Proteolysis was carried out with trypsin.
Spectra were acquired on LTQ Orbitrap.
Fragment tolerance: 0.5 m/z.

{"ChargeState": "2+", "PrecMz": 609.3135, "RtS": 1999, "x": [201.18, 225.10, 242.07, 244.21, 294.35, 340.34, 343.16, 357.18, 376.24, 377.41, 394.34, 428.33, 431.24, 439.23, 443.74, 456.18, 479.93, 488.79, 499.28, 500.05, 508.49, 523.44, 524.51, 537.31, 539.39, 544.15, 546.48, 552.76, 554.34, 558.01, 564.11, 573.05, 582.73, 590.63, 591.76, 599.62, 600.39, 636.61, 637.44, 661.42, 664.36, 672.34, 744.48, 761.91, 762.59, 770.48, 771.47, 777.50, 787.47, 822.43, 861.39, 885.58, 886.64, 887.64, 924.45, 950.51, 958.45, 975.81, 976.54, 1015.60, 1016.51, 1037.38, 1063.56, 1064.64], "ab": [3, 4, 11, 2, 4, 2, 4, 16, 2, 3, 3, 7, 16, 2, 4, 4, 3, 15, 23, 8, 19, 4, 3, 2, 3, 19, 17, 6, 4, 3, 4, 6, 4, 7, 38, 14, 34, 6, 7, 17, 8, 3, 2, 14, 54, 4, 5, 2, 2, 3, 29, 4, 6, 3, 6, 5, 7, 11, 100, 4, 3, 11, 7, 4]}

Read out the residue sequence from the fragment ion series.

The precursor ion (m/z 609.3135, charge 2+) has a neutral mass of 1216.612 Da.

y series, read from the C-terminus, starting from water plus a proton (19.018):
y2 294.35: +275.33 = a gap that fits C(+57.02) + D, or F + K/Q, or K/Q + M(+15.99) (order open)
y3 431.24: +136.89 = H
y4 546.48: +115.24 = D
y5 661.42: +114.94 = D
y6 762.59: +101.17 = T
y7 861.39: +98.80 = V
y8 976.54: +115.15 = D
Subtract the last y ion from the whole peptide (MH+): 241.08 = a gap that fits K/Q + L/I (order open)

b ladder from the N-terminus, baseline proton = 1.007:
b2 242.07: +241.06 = a gap that fits K/Q + L/I (order open)
b3 357.18: +115.11 = D
b4 456.18: +99.00 = V
b6 672.34: +216.16 = a gap that fits D + T, or E + S (order open)
b7 787.47: +115.13 = D
b8 924.45: +136.98 = H
b9 1037.38: +112.93 = L/I
Interval from the last b ion to the full peptide (MH+ less H2O): 162.23 = a gap, not read here

Result: (241.06 Da)DVTDDHL(162.23 Da), incomplete where a mass is shown. L = Leu or Ile.

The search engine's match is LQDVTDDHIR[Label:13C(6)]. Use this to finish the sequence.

The gap of 241.06 is LQ, calculated 241.143.
The gap of 162.23 is R[Label:13C(6)], calculated 162.121.
Its calculated mass is 1216.614 Da, and the precursor gives 1216.612.

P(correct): 99%
Fragment matches:
y2	294.35
y3	431.24
y4	546.48
y5	661.42
y6	762.59
y7	861.39
y8	976.54
y8++	488.79
b2	242.07
b3	357.18
b4	456.18
b6	672.34
b7	787.47
b8	924.45
b9	1037.38
y6-H2O	744.48
y8-H2O	958.45
b2-NH3	225.10
b4-NH3	439.23
b5-H2O	539.39
a4	428.33
precursor-H2O++	600.39